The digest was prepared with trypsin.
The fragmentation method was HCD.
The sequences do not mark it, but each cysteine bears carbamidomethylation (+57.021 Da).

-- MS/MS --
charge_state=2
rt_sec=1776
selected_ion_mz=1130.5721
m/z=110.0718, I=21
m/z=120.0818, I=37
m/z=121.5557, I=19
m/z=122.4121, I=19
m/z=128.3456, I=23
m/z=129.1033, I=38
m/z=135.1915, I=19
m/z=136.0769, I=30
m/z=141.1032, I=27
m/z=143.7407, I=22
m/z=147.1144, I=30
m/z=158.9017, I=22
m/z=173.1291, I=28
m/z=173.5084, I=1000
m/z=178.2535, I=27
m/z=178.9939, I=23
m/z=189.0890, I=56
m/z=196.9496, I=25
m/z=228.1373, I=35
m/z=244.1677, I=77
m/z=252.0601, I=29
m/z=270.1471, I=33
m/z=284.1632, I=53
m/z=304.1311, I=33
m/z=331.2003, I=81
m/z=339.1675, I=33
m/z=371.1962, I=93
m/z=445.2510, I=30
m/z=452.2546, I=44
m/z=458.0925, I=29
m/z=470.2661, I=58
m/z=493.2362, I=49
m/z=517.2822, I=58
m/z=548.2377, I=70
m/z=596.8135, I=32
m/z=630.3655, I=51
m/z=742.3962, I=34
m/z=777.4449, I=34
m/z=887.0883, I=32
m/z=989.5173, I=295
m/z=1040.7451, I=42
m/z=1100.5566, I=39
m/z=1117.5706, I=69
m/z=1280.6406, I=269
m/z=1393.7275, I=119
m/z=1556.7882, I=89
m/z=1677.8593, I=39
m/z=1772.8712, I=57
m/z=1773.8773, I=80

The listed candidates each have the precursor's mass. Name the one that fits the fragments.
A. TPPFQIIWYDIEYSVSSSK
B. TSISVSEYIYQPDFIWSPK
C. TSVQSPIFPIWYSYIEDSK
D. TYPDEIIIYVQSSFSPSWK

B = TSISVSEYIYQPDFIWSPK.

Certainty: almost certain
What each peak is:
y8	989.5173
y10	1280.6406
y11	1393.7275
b4-H2O	371.1962
y12	1556.7882
y3	331.2003
y14 13C	1773.8773
y2	244.1677
y9	1117.5706
y4	517.2822
b5-H2O	470.2661
y14	1772.8712
b2	189.0890
b3-H2O	284.1632
y5	630.3655
int SEYI	493.2362
y9-NH3	1100.5566
y1-H2O	129.1033
imm F	120.0818
y1	147.1144
imm Y	136.0769